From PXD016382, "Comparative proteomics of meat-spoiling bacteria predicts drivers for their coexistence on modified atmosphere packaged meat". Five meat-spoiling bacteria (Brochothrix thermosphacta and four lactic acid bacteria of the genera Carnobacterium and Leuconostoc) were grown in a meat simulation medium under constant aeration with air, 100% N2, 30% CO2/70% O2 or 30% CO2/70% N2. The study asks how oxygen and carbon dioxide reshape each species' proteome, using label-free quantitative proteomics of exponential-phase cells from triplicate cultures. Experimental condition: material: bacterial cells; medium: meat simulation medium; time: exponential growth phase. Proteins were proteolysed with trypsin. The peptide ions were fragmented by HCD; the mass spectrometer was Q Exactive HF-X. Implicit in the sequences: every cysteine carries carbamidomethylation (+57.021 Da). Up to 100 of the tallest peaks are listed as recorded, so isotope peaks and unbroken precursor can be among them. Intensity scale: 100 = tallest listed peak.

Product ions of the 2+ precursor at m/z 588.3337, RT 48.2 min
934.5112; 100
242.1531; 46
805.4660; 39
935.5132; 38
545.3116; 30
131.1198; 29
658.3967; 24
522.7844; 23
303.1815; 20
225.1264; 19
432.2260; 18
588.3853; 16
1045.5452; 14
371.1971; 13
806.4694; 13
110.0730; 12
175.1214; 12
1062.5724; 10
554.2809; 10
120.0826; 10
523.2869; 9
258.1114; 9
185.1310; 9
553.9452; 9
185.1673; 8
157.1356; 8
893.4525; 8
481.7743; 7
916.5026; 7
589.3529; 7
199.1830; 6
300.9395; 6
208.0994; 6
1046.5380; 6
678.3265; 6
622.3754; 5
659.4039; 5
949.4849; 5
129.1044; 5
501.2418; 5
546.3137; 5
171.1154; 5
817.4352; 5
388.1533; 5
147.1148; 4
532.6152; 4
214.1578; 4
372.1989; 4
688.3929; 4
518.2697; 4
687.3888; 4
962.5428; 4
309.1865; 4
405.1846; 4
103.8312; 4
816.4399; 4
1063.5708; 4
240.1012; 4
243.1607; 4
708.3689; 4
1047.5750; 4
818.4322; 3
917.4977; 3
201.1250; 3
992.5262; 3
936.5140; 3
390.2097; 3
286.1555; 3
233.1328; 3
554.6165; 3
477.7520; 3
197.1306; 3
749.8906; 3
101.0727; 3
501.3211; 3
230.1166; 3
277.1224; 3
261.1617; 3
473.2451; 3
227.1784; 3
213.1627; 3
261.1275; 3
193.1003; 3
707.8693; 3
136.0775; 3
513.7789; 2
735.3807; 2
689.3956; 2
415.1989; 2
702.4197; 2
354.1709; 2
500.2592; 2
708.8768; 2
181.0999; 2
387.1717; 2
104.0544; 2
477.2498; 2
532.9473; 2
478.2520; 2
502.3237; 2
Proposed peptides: {"IQEFLLEQR": "99%"}
Precursor mass error: +15.5 ppm
Explained intensity: 65%
Bonds covered: 8 of 8
Observed mass: 1174.653 Da
What each peak is:
| m/z | ion |
|---|---|
| 934.5112 | y7 |
| 242.1531 | b2 |
| 805.4660 | y6 |
| 935.5132 | y7 iso1 |
| 545.3116 | y4 |
| 658.3967 | y5 |
| 522.7844 | y8-H2O^2 |
| 303.1815 | y2 |
| 225.1264 | b2-NH3 |
| 432.2260 | y3 |
| 1045.5452 | y8-NH3 |
| 371.1971 | b3 |
| 806.4694 | y6 iso1 |
| 175.1214 | y1 |
| 1062.5724 | y8 |
| 120.0826 | Imm-F |
| 523.2869 | y8-H2O^2 iso1 |
| 258.1114 | internal-QE |
| 916.5026 | y7-H2O |
| 199.1830 | internal-LL-CO |
| 659.4039 | y5 iso1 |
| 501.2418 | b4-NH3 |
| 546.3137 | y4 iso1 |
| 214.1578 | a2 |
| 372.1989 | internal-EFL-H2O |
| 518.2697 | b4 |
| 405.1846 | internal-QEF |
| 1063.5708 | y8 iso1 |
| 240.1012 | internal-QE-H2O |
| 917.4977 | y7-H2O iso1 |
| 936.5140 | y7 iso2 |
| 390.2097 | internal-EFL |
| 286.1555 | y2-NH3 |
| 101.0727 | Imm-Q |
| 230.1166 | internal-QE-CO |
| 277.1224 | internal-EF |
| 261.1617 | internal-FL |
| 227.1784 | internal-LL |
| 415.1989 | y3-NH3 |
| 354.1709 | b3-NH3 |
| 500.2592 | b4-H2O |
| 387.1717 | internal-QEF-H2O |